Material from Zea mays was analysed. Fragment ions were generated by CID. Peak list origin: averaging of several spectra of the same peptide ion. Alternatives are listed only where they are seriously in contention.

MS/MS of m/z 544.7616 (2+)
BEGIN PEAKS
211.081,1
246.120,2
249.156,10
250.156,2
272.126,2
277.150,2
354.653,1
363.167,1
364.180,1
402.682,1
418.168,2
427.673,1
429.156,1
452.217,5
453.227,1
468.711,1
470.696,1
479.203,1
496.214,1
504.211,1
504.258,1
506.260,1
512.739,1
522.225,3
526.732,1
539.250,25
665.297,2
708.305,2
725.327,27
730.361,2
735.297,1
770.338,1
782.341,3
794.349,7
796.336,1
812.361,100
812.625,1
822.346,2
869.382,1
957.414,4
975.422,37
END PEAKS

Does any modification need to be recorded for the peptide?
None to report.

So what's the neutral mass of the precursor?
From (m/z − 1.00728) × 2 we get 1087.509 Da.

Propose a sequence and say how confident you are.
  IYSWSYNR - firm

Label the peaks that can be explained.
y3 at 452.217 | y4 at 539.250 | y5 at 725.327 | y5^2+ at 363.167 | y6 at 812.361 | y7 at 975.422 | b2 at 277.150 | b3 at 364.180 | y2-NH3 at 272.126 | y4-NH3 at 522.225 | y5-NH3 at 708.305 | y5-NH3^2+ at 354.653 | y6-H2O at 794.349 | y7-H2O at 957.414 | y7-H2O^2+ at 479.203 | b6-H2O at 782.341 | a2 at 249.156 | a2 isotope at 250.156 | y3 isotope at 453.227

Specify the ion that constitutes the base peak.
m/z 812.361 is y6: the last 6 residues (SWSYNR), charge 1+.

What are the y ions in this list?
y3, y4, y5, y6 and y7.